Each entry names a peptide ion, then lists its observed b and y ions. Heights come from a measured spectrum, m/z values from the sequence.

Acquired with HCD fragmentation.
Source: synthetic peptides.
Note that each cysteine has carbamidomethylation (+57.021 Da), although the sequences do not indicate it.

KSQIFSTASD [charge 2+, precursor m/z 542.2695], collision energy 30
m/z: 134.045 Int.: 28 = y1
m/z: 216.134 Int.: 2 = b2
m/z: 221.077 Int.: 100 = y2
m/z: 292.114 Int.: 10 = y3
m/z: 302.676 Int.: 4 = b5++
m/z: 344.193 Int.: 8 = b3
m/z: 393.162 Int.: 4 = y4
m/z: 396.716 Int.: 1 = b7++
m/z: 457.277 Int.: 20 = b4
m/z: 475.751 Int.: 5 = b9++
m/z: 480.194 Int.: 6 = y5
m/z: 604.345 Int.: 20 = b5
m/z: 627.262 Int.: 5 = y6
m/z: 691.377 Int.: 9 = b6
m/z: 792.425 Int.: 20 = b7
m/z: 863.462 Int.: 52 = b8
m/z: 950.494 Int.: 8 = b9

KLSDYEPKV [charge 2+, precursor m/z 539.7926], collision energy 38
m/z: 118.086 Int.: 4 = y1
m/z: 242.186 Int.: 10 = b2
m/z: 246.181 Int.: 30 = y2
m/z: 329.218 Int.: 4 = b3
m/z: 343.234 Int.: 100 = y3
m/z: 444.245 Int.: 14 = b4
m/z: 472.277 Int.: 2 = y4
m/z: 607.309 Int.: 12 = b5
m/z: 635.340 Int.: 6 = y5
m/z: 736.351 Int.: 20 = b6
m/z: 833.404 Int.: 4 = b7
m/z: 837.399 Int.: 18 = y7
m/z: 950.483 Int.: 8 = y8

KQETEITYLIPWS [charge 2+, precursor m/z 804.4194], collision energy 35
m/z: 292.129 Int.: 30 = y2
m/z: 386.203 Int.: 3 = b3
m/z: 389.182 Int.: 100 = y3
m/z: 487.251 Int.: 2 = b4
m/z: 497.248 Int.: 1 = b8++
m/z: 502.266 Int.: 4 = y4
m/z: 616.294 Int.: 5 = b5
m/z: 729.378 Int.: 9 = b6
m/z: 830.425 Int.: 5 = b7
m/z: 993.489 Int.: 9 = b8
m/z: 1106.573 Int.: 15 = b9
m/z: 1219.657 Int.: 11 = b10

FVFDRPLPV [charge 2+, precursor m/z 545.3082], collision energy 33
m/z: 215.139 Int.: 37 = y2
m/z: 247.144 Int.: 13 = b2
m/z: 425.276 Int.: 1 = y4
m/z: 581.377 Int.: 7 = y5
m/z: 665.341 Int.: 4 = b5
m/z: 696.404 Int.: 11 = y6
m/z: 762.393 Int.: 1 = b6
m/z: 843.472 Int.: 100 = y7
m/z: 875.477 Int.: 18 = b7
m/z: 942.541 Int.: 9 = y8

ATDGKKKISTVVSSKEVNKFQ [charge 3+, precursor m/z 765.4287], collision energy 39
m/z: 147.076 Int.: 100 = y1
m/z: 173.092 Int.: 36 = b2
m/z: 294.145 Int.: 58 = y2
m/z: 345.140 Int.: 14 = b4
m/z: 422.240 Int.: 30 = y3
m/z: 465.274 Int.: 13 = b9++
m/z: 473.235 Int.: 9 = b5
m/z: 515.798 Int.: 11 = b10++
m/z: 536.283 Int.: 20 = y4
m/z: 565.332 Int.: 23 = b11++
m/z: 583.314 Int.: 13 = y10++
m/z: 601.330 Int.: 27 = b6
m/z: 635.351 Int.: 10 = y5
m/z: 729.425 Int.: 13 = b7
m/z: 764.394 Int.: 12 = y6
m/z: 842.509 Int.: 22 = b8
m/z: 892.489 Int.: 10 = y7
m/z: 1066.553 Int.: 10 = y9

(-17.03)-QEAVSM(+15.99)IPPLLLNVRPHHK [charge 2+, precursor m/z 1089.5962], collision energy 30
m/z: 284.172 Int.: 8 = y2
m/z: 312.119 Int.: 4 = b3
m/z: 411.187 Int.: 59 = b4
m/z: 498.219 Int.: 15 = b5
m/z: 518.283 Int.: 7 = y4
m/z: 645.255 Int.: 9 = b6
m/z: 662.404 Int.: 5 = y11++
m/z: 674.385 Int.: 5 = y5
m/z: 710.930 Int.: 96 = y12++
m/z: 758.339 Int.: 5 = b7
m/z: 767.472 Int.: 5 = y13++
m/z: 773.453 Int.: 2 = y6
m/z: 840.990 Int.: 1 = y14++
m/z: 884.506 Int.: 5 = y15++
m/z: 887.496 Int.: 7 = y7
m/z: 969.559 Int.: 1 = y17++
m/z: 1000.580 Int.: 10 = y8
m/z: 1016.543 Int.: 3 = b18++
m/z: 1113.664 Int.: 9 = y9
m/z: 1226.748 Int.: 1 = y10
m/z: 1323.801 Int.: 12 = y11
m/z: 1420.854 Int.: 100 = y12
m/z: 1533.938 Int.: 5 = y13
m/z: 1660.909 Int.: 2 = b15
m/z: 1768.005 Int.: 1 = y15
m/z: 1895.021 Int.: 1 = b17

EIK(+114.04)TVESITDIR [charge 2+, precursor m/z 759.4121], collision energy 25
m/z: 175.119 Int.: 11 = y1
m/z: 288.203 Int.: 43 = y2
m/z: 403.230 Int.: 11 = y3
m/z: 485.272 Int.: 34 = b3
m/z: 504.278 Int.: 19 = y4
m/z: 586.320 Int.: 3 = b4
m/z: 617.362 Int.: 9 = y5
m/z: 638.349 Int.: 79 = y10++
m/z: 685.388 Int.: 5 = b5
m/z: 694.891 Int.: 7 = y11++
m/z: 704.394 Int.: 40 = y6
m/z: 814.430 Int.: 5 = b6
m/z: 833.436 Int.: 65 = y7
m/z: 932.505 Int.: 52 = y8
m/z: 1014.547 Int.: 4 = b8
m/z: 1033.552 Int.: 100 = y9
m/z: 1230.621 Int.: 8 = b10
m/z: 1275.690 Int.: 15 = y10